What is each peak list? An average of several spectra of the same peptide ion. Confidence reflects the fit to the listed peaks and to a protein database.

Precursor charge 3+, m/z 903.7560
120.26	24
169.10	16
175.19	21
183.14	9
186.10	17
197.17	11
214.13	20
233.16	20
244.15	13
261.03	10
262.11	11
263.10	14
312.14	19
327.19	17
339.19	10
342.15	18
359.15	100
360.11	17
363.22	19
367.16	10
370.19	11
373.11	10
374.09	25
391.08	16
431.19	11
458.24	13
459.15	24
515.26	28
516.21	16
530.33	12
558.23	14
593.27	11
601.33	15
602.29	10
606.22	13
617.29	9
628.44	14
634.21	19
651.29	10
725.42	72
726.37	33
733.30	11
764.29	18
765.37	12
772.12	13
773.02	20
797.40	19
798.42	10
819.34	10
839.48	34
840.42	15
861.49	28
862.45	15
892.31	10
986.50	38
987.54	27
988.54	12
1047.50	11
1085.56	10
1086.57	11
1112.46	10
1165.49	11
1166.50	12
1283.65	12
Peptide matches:
- QDM(+15.99)PYLQDGTPVDM(+15.99)VFN(+0.98)PLGVPSR	0.95
Modifications: oxidation on M3, oxidation on M14 and deamidation on N17 | Chemical formula: C118H181N29O40S2 | Calculated monoisotopic mass: 2708.2462 Da | Bonds covered: 16 of 23
Peaks accounted for: 359.15 is y3; 725.42 is y7; 726.37 is y7 isotope; 515.26 is y5; 987.54 is y9; 374.09 is b3-NH3; 175.19 is y1; 773.02 is y14 2+; 634.21 is b5-NH3; 363.22 is y7 2+ or a3; 342.15 is y3-NH3; 764.29 is b6; 360.11 is y3 isotope; 391.08 is b3; 840.42 is y8; 628.44 is y6; 244.15 is b2 or y2-H2O; 458.24 is y4; 988.54 is y9 isotope; 1165.49 is b10; 1086.57 is y10; 262.11 is y2; 651.29 is b5; 373.11 is b3-H2O; 892.31 is b7; 617.29 is y11 2+

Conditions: The sample under study is from Zea mays. Ion dissociation was performed by HCD. The fragment scans are low resolution (about ±0.5 m/z).